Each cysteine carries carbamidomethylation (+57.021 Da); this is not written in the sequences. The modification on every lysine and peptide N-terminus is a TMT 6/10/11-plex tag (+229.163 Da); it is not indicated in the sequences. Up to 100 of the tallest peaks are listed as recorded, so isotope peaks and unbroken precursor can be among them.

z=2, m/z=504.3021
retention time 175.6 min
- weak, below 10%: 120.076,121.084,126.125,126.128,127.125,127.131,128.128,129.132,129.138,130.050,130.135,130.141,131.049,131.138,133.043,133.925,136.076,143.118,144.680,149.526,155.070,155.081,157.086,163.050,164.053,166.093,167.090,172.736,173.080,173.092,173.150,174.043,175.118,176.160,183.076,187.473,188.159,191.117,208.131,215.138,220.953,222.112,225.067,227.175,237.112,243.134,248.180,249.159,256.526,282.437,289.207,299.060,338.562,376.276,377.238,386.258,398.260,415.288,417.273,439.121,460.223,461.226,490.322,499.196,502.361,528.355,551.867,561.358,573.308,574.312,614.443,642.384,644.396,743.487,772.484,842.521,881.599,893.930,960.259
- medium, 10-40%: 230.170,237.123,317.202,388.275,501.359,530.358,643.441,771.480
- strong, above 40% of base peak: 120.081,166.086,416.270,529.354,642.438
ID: SVILEAF
Posterior probability: 0.98
PTMs: only the fixed ones | Chemical formula: C45[13C]4H79N8[15N]O13 | Calculated monoisotopic mass: 1006.5902 Da | Bond coverage: 6 of 6 | From protein: Cullin-associated NEDD8-dissociated protein 1 (CAND1, Q86VP6) | Protein positions: 859-865 | Measured neutral mass: 1006.590 Da | Order not shown by the fragments: none
Marked peaks: b3 529.354, b2 416.270, b4 642.438, y1 166.086, immonium F 120.081, b5 771.480, b1 317.202, a2 388.275, b3 isotope 530.358, a3 501.359, b4 isotope 643.441, intact tag 230.170, y2 237.123, b5 isotope 772.484, reporter ion 126.128, a4 614.443, a5 743.487, a1 289.207, b2-H2O 398.260, reporter ion 130.135, b2 isotope 417.273, internal LE 243.134, y1 isotope 167.090, a3 isotope 502.361, reporter ion 129.132, reporter ion 130.141, reporter ion 128.128, reporter ion 129.138, b6 842.521, internal LE-CO 215.138, reporter ion 131.138, immonium F isotope 121.084, reporter ion 127.131, internal IL 227.175, reporter ion 127.125, reporter ion 126.125

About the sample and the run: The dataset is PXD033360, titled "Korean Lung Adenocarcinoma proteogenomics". Sample organism: Homo sapiens. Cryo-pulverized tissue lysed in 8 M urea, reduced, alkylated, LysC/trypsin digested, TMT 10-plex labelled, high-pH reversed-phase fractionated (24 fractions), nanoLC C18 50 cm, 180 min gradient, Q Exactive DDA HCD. Recorded for this sample: material: lung tissue; clinical group: never-smoker lung adenocarcinoma without EGFR or ALK alteration; extract: tryptic peptides, high-pH reversed-phase fraction, global proteome; fraction: 24. The sample was digested using trypsin. The measurements used Q Exactive as the mass spectrometer and HCD for fragmentation.